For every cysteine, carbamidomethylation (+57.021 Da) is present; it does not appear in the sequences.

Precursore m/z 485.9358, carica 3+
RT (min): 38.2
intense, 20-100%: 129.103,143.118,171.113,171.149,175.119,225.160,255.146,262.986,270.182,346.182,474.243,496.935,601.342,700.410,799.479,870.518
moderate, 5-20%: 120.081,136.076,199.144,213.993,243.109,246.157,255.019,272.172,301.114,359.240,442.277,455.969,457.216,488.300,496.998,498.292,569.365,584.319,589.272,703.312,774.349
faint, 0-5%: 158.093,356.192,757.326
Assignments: y1 +R 175.119; y2 +A 246.157; y3 +I 359.240; y5 +NQ 601.342; y6 +V 700.410; y7 +V 799.479; y8 +A 870.518; b2 +(carb)-QA 243.109; y1-NH3 158.093; y5-NH3 584.319; int(VAV) 270.182; int(NQI) 356.192
Putative peptide: (carb)-QASRVAVVNQIAR isolated at M+1, 75% or (carb)-Q(deam)ASRVAVVNQIAR, 5%
Protein: Spectrin beta chain, non-erythrocytic 1 (SPTBN1, Q01082); Location: 901-913

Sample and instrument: The sample was sourced from Homo sapiens. Tandem mass spectra were obtained by HCD.